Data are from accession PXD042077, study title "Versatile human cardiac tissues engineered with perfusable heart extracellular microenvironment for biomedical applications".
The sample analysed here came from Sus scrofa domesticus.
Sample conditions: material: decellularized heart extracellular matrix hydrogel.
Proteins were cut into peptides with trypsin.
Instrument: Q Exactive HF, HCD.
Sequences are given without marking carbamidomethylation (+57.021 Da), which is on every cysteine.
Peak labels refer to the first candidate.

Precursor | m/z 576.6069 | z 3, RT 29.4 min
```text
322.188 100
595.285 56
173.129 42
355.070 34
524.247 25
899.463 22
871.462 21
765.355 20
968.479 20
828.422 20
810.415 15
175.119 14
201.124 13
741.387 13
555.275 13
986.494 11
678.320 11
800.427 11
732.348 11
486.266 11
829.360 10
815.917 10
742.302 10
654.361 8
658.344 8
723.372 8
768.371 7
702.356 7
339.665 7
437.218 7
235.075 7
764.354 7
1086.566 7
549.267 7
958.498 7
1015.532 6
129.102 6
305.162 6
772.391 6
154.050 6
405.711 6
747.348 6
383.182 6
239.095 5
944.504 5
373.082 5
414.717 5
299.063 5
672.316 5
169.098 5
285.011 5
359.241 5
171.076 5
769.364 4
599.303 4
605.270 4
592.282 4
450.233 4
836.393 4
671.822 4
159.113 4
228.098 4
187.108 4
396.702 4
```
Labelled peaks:
175.119: y1 +R
322.188: y2 +F
437.218: y3 +D
524.247: y4 +S
595.285: y5 +A
829.360: y7 +SM[+15.9949]
764.354: y14^2+
201.124: b2 +SL
486.266: b4 +ER
654.361: b6 +PA
741.387: b7 +S
828.422: b8 +S
414.717: b8^2+
899.463: b9 +A
450.233: b9^2+
986.494: b10 +S
305.162: y2-NH3
678.320: y6-CH4SO
765.355: y7-CH4SO
836.393: y8-CH4SO
732.348: y14-CH4SO^2+
723.372: b7-H2O
810.415: b8-H2O
405.711: b8-H2O^2+
968.479: b10-H2O
173.129: a2
800.427: a8
871.462: a9
958.498: a10
555.275: precursor-CH4SO^3+
169.098: int(PA)
235.075: int(SM[+15.9949])
Best match: SLERPASSASM[+15.9949]ASDFR
Certainty: 0.99
Mods: oxidation on M11
Elemental formula: C70H114N22O27S
Precursor mass error: +2.6 ppm
Bond coverage: 12 of 15
Order not fixed by the main ion series: S1-L2, E3-R4, P5-A6
Likely co-fragmented peptide: VSDLTQAANKNNDALR, 3+, precursor 577.30. Ions: b2 187.108, y3 359.241, y6 702.356, y9 1015.532, y10 1086.566